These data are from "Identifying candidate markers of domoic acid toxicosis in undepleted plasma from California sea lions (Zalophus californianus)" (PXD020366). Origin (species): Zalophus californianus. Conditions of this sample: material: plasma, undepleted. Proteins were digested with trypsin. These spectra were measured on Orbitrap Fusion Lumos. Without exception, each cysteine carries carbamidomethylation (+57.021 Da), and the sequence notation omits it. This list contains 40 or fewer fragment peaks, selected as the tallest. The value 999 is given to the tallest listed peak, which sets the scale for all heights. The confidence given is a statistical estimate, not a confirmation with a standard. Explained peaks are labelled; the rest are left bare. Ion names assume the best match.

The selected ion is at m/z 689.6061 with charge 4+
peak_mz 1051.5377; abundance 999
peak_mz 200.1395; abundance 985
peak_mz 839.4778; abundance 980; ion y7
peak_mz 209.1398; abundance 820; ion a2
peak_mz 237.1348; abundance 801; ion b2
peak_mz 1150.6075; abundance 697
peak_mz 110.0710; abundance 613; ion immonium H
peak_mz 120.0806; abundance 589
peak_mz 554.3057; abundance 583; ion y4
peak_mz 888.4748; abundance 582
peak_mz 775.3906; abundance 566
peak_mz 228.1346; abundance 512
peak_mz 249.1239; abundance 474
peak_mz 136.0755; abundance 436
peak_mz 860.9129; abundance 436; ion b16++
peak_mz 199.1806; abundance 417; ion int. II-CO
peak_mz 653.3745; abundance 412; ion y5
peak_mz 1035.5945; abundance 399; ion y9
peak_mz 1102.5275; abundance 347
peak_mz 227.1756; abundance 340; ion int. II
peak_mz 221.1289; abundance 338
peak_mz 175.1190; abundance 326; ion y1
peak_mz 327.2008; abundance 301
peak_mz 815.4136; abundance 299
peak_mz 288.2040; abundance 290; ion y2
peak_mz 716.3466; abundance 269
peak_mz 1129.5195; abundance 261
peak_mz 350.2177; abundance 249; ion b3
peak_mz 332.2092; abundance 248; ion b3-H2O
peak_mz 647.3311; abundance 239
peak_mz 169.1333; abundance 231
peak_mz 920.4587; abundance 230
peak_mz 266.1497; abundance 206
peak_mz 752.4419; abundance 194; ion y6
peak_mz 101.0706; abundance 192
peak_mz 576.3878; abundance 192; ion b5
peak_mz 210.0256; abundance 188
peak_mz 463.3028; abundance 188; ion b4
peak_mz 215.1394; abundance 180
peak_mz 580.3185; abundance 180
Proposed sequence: HVIILMTDGLHNM(+15.99)GGDPVSVVHEIR
ID confidence: tentative
Alternative assignments: HVIILM(+15.99)TDGLHNMGGDPVSVVHEIR (tentative)
Precursor neutral mass: 2754.395 Da